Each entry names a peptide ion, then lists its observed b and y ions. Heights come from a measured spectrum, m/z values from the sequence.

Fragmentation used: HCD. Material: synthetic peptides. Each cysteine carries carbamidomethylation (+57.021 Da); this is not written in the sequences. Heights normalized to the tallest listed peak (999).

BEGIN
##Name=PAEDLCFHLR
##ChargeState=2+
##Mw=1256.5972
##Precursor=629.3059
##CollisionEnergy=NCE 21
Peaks
169.0972/612 = b(2)
175.1190/403 = y(1)
288.2030/391 = y(2)
298.1397/735 = b(3)
413.1667/888 = b(4)
425.2619/421 = y(3)
526.2507/504 = b(5)
545.2609/715 = y(8)^2+
572.3303/488 = y(4)
580.7795/975 = y(9)^2+
686.2814/143 = b(6)
732.3610/971 = y(5)
833.3498/227 = b(7)
845.4451/999 = y(6)
960.4720/743 = y(7)
970.4088/354 = b(8)
1083.4928/509 = b(9)
1089.5146/916 = y(8)
1160.5518/514 = y(9)
END

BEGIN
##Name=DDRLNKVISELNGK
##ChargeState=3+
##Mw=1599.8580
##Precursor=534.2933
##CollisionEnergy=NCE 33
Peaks
147.1128/212 = y(1)
204.1343/170 = y(2)
216.1343/21 = y(4)^2+
231.0612/32 = b(2)
318.1772/286 = y(3)
371.6957/96 = b(6)^2+
380.7136/32 = y(7)^2+
387.1623/103 = b(3)
421.2299/877 = b(7)^2+
430.2478/12 = y(8)^2+
431.2613/231 = y(4)
477.7720/168 = b(8)^2+
500.2463/112 = b(4)
560.3038/170 = y(5)
585.8093/32 = b(10)^2+
614.2892/355 = b(5)
642.3513/30 = b(11)^2+
647.3359/999 = y(6)
727.8835/18 = b(13)^2+
742.3842/779 = b(6)
760.4199/914 = y(7)
841.4526/147 = b(7)
859.4883/136 = y(8)
954.5367/17 = b(8)
1170.6113/12 = b(10)
END

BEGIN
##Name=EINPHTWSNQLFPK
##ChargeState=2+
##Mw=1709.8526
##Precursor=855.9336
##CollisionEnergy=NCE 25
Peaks
147.1128/58 = y(1)
244.1656/933 = y(2)
357.1768/51 = b(3)
391.2340/274 = y(3)
591.2885/57 = b(5)
604.2782/115 = b(10)^2+
629.3224/282 = y(10)^2+
677.8488/999 = y(11)^2+
692.3362/143 = b(6)
734.8702/377 = y(12)^2+
791.4122/136 = y(13)^2+
833.4516/186 = y(7)
1019.5309/278 = y(8)
1120.5786/310 = y(9)
1207.5491/53 = b(10)
1257.6375/187 = y(10)
1320.6332/188 = b(11)
1354.6902/287 = y(11)
1467.7015/622 = b(12)
1468.7332/230 = y(12)
END

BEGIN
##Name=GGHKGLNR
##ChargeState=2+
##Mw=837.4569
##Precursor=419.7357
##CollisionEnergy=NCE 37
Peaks
175.1190/529 = y(1)
252.1091/277 = b(3)
289.1619/50 = y(2)
362.7143/247 = y(6)^2+
380.2041/48 = b(4)
402.2459/44 = y(3)
459.2674/999 = y(4)
587.3624/862 = y(5)
END

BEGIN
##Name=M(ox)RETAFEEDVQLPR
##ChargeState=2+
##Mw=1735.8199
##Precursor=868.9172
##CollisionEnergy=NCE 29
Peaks
175.1190/94 = y(1)
272.1717/201 = y(2)
304.1438/28 = b(2)
385.2558/67 = y(3)
513.3143/67 = y(4)
534.2341/17 = b(4)
563.2295/57 = b(9)^2+
612.3828/999 = y(5)
727.4097/177 = y(6)
795.3995/166 = y(13)^2+
856.4523/175 = y(7)
881.3822/29 = b(7)
985.4949/106 = y(8)
1010.4247/29 = b(8)
1125.4517/278 = b(9)
1132.5634/225 = y(9)
1203.6005/148 = y(10)
1224.5201/58 = b(10)
1304.6481/162 = y(11)
1352.5787/29 = b(11)
1433.6907/182 = y(12)
1465.6627/68 = b(12)
END

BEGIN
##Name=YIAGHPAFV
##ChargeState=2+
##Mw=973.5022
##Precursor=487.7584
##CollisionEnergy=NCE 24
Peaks
118.0863/50 = y(1)
265.1547/62 = y(2)
277.1547/270 = b(2)
348.1918/22 = b(3)
355.6847/25 = b(7)^2+
406.2267/19 = y(8)^2+
429.2189/30 = b(8)^2+
433.2445/114 = y(4)
542.2722/38 = b(5)
570.3035/21 = y(5)
627.3250/65 = y(6)
639.3250/3 = b(6)
698.3621/999 = y(7)
710.3621/69 = b(7)
811.4461/98 = y(8)
857.4304/90 = b(8)
END

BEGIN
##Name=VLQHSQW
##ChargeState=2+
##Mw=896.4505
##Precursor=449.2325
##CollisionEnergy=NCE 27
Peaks
205.0972/999 = y(1)
213.1598/664 = b(2)
333.1557/91 = y(2)
341.2183/70 = b(3)
347.1876/87 = b(6)^2+
399.6983/100 = y(6)^2+
420.1878/45 = y(3)
478.2773/175 = b(4)
557.2466/409 = y(4)
565.3093/275 = b(5)
685.3052/724 = y(5)
693.3679/813 = b(6)
798.3893/896 = y(6)
END

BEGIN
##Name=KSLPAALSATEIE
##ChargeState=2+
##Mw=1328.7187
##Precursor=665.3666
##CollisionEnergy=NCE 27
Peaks
148.0604/356 = y(1)
216.1343/15 = b(2)
261.1445/575 = y(2)
329.2183/132 = b(3)
341.2183/10 = b(7)^2+
384.7343/22 = b(8)^2+
390.1871/37 = y(3)
420.2529/18 = b(9)^2+
470.7767/92 = b(10)^2+
491.2348/43 = y(4)
497.3082/48 = b(5)
535.2980/168 = b(11)^2+
562.2719/13 = y(5)
568.3453/112 = b(6)
591.8401/62 = b(12)^2+
649.3039/52 = y(6)
681.4294/313 = b(7)
762.3880/24 = y(7)
768.4614/78 = b(8)
833.4251/7 = y(8)
839.4985/142 = b(9)
940.5462/130 = b(10)
1001.5150/59 = y(10)
1069.5887/999 = b(11)
1114.5990/5 = y(11)
1182.6729/121 = b(12)
1201.6311/9 = y(12)
END